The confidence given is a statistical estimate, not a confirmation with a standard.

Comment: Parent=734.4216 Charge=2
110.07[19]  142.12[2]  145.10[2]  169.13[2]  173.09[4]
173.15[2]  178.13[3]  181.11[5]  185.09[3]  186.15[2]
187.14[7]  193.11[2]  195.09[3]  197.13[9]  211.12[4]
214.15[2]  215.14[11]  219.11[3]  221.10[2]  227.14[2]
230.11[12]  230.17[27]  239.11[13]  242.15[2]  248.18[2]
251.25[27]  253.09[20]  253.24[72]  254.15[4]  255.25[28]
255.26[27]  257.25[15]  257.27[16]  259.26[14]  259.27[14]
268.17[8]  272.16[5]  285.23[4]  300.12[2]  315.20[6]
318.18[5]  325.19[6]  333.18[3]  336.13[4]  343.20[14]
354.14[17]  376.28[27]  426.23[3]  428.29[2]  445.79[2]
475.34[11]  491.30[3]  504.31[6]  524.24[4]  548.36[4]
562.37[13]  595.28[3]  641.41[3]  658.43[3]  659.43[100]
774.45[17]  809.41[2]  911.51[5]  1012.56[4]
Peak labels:
376.28 → y1 +K[TMT6plex]
475.34 → y2 +V
562.37 → y3 +S
659.43 → y4 +P
774.45 → y5 +D
911.51 → y6 +H
1012.56 → y7 +T
215.14 → b2 +LT
343.20 → b4 +AG
809.41 → b8
641.41 → y4-H2O
197.13 → b2-H2O
268.17 → b3-H2O
325.19 → b4-H2O
187.14 → a2
315.20 → a4
230.11 → int(TAG)
242.15 → int(AGI)
254.15 → int(GIT-H2O)
272.16 → int(GIT)
300.12 → int(DPS)
336.13 → int(THD-H2O)
354.14 → int(THD)
110.07 → Imm-H
230.17 → whole tag
Possible peptides:
- LTAGITHDPSVK[TMT6plex] (confident)
Modified residues: a TMT 6/10/11-plex tag on K12; Elemental formula: C62[13C]4H111N16[15N]O20; Calculated mass: 1466.8296 Da; Matched intensity: 50%; From protein: VWFD domain-containing protein (MGAL_10B042482, A0A8B6HNU7); Taxon: Mytilus galloprovincialis; Stretches of unproven order: L1-T2, A3-G4

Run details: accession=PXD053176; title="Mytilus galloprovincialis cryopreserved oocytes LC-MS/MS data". The biological source of the sample is Mytilus galloprovincialis. Recorded for this sample: material: oocytes; multiplexed conditions: seawater control, DMSO 1.5 M, ethylene glycol 1.5 M, each cryoprotectant with flash freezing or monitored slow freezing; fraction: 3. The protease here was trypsin. Spectrometer: LTQ Orbitrap Elite.